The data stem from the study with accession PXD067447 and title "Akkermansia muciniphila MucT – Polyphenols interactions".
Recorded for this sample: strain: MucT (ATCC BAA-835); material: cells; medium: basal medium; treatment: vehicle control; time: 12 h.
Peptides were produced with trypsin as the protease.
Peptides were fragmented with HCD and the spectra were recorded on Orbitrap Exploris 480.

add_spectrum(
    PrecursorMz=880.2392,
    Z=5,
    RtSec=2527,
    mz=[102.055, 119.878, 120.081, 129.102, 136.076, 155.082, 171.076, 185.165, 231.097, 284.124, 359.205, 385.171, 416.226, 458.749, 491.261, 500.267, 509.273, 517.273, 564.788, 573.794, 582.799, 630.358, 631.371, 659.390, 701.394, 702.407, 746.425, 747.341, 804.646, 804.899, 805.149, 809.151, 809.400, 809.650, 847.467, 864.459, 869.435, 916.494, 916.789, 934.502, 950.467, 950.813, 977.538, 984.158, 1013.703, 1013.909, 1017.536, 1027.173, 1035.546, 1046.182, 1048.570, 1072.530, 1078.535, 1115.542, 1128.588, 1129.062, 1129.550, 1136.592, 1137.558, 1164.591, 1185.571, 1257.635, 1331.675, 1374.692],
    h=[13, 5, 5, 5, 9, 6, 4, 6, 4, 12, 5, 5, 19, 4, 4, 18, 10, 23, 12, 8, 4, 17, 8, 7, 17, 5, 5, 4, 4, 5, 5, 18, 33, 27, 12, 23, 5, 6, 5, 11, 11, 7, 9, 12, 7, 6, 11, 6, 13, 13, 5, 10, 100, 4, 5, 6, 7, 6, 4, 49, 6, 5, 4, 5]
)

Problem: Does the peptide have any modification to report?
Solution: Nope.

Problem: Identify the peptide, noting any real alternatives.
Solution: LLRFESTSTEPGETTSFEEYLTRMKEGQTAIYALTGPSR
ID confidence: very strong, 99%
Also possible: none

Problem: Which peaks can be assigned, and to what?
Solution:
* 1078.535 = y29^3+
* 1164.591 = b10
* 864.459 = y8
* 517.273 = y5
* 416.226 = y4
* 701.394 = y7
* 630.358 = y6
* 1046.182 = y28^3+
* 102.055 = Imm-E
* 1035.546 = b9
* 984.158 = y26^3+
* 284.124 = internal-EPG
* 847.467 = b7
* 934.502 = b8
* 1017.536 = b9-H2O
* 950.467 = y25^3+
* 509.273 = b9-H2O^2+
* 977.538 = y9
* 136.076 = Imm-Y
* 573.794 = b10-H2O^2+
* 659.390 = b5
* 155.082 = internal-PG
* 1136.592 = a10
* 916.494 = b8-H2O
* 1027.173 = y27^3+
* 1048.570 = y10
* 746.425 = b6
* 1257.635 = y22^2+
* 385.171 = internal-TEPG
* 1128.588 = y20^2+
* 916.789 = y24^3+
* 1374.692 = y24^2+
* 120.081 = Imm-F
* 359.205 = y3
* 458.749 = b8-H2O^2+
* 582.799 = b10^2+
* 231.097 = internal-TE